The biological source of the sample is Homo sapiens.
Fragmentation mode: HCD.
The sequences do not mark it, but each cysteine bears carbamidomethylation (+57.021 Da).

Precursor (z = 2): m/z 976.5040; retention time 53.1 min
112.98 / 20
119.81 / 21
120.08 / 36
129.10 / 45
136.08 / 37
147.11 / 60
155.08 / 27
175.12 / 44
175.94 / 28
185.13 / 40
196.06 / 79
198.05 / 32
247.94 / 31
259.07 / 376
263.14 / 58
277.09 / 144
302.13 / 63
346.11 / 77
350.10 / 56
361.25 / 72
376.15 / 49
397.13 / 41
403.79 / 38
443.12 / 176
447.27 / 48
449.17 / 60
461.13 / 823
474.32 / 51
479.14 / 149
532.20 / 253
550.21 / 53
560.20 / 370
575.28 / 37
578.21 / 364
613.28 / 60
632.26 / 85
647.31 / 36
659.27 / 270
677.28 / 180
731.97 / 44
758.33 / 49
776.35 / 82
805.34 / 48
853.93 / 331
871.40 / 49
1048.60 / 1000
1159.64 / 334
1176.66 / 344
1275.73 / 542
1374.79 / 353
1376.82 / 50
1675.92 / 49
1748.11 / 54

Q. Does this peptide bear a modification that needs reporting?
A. Yes (oxidation on M2).

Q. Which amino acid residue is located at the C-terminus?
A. That is lysine (K).

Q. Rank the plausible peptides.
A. EM[Oxidation]SDVVVQPYNSLLTLK (prob. 0.99)

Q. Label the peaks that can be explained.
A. [(129.10, "y1-18"), (136.08, "Imm-Y"), (147.11, "y1"), (259.07, "b2-18"), (277.09, "b2"), (302.13, "int SDV"), (346.11, "b3-18"), (361.25, "y3"), (449.17, "int M[Oxidation]SDV"), (461.13, "b4-18"), (474.32, "y4"), (479.14, "b4"), (560.20, "b5-18"), (578.21, "b5"), (659.27, "b6-18"), (677.28, "b6"), (758.33, "b7-18"), (776.35, "b7"), (1048.60, "y9"), (1159.64, "y10-17"), (1176.66, "y10"), (1275.73, "y11"), (1374.79, "y12"), (1675.92, "y15")]

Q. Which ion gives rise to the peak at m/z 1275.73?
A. The ion at m/z 1275.73 is y11, corresponding to the last 11 residues (VQPYNSLLTLK), charge 1+.

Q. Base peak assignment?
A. The annotation at m/z 1048.60 is y9, which stands for the last 9 residues (PYNSLLTLK), charge 1+.

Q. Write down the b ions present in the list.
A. b2, b4, b5, b6 and b7.